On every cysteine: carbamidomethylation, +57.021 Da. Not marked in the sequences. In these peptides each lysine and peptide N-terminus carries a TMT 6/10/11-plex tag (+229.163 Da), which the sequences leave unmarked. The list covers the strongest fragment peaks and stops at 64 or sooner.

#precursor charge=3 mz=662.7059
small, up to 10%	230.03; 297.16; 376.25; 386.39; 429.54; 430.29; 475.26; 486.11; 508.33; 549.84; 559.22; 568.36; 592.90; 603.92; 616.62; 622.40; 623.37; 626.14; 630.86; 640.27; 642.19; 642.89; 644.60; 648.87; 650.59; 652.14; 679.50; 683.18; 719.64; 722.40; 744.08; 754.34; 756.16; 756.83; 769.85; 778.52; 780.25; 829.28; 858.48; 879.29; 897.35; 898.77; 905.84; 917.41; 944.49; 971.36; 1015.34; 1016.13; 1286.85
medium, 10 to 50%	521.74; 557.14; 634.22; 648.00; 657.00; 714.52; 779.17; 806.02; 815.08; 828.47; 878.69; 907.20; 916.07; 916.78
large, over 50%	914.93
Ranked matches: no reliable match
Measured neutral mass: 1985.096 Da

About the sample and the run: Organisms in this study: Homo sapiens and Mus musculus. The study asks how the CTLH (GID) ubiquitin ligase complex, directed by YPEL5, eliminates RNA-regulatory proteins during late erythropoiesis. These runs are the 12 basic reversed-phase fractions of one TMT-multiplexed proteomics experiment on sorted blood reticulocytes, apparently comparing mice deficient in UBE2H or MAEA (CTLH pathway components) with controls. Recorded for this sample: material: sorted blood reticulocytes; method: TMT multiplexed, SPS-MS3 with FAIMS; fraction: BPRP fraction 12. The protein sample was treated with trypsin for digestion. MS2 fragmentation method: CID. The fragment scans are low resolution (about ±0.5 m/z).